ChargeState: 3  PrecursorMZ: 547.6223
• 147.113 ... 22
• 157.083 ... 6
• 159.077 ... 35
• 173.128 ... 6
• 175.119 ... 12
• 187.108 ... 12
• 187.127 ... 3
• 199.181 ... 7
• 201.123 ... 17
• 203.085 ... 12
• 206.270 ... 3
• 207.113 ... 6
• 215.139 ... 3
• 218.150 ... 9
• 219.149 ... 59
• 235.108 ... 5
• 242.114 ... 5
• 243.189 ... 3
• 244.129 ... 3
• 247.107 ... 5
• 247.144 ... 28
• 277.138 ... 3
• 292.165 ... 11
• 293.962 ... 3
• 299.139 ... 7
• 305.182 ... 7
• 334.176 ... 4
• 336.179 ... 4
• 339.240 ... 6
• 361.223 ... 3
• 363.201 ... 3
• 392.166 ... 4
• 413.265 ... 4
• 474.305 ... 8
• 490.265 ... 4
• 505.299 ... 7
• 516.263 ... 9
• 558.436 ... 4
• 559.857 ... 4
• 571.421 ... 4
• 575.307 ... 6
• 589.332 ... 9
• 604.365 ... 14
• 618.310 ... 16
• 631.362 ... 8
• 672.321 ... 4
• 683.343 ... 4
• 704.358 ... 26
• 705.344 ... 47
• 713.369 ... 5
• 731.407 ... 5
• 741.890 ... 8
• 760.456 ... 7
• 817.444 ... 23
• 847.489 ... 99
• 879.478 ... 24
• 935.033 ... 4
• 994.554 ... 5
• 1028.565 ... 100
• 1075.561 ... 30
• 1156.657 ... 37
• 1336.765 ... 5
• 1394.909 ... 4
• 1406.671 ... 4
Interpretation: SAYYKPLLSAEEAAK - 99%
Modified residues: none
Molecular formula: C75H117N17O24
Mass error: -0.4 ppm
Explained intensity: 34%
Order not fixed by the main ion series: S1-A2, P6-L8, A10-A13
Ions assigned:
- y1, 147.113
- b2, 159.077
- y2-NH3, 201.123
- y2, 218.150
- int. KPL, 339.240
- y6, 618.310
- y7, 705.344
- y13++, 741.890
- y10, 1028.565
- y11, 1156.657

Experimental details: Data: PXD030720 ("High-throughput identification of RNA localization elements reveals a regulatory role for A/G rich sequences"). Origin (species): Mus musculus. The sample: material: RNA pull-down eluate from differentiated neuronal cell lysate; extract: desthiobiotinylated RNA affinity purification. Peptides were produced with trypsin as the protease. Instrument of acquisition: Q Exactive HF. Fragment peaks have been charge-reduced to 1+ wherever their charge could be determined.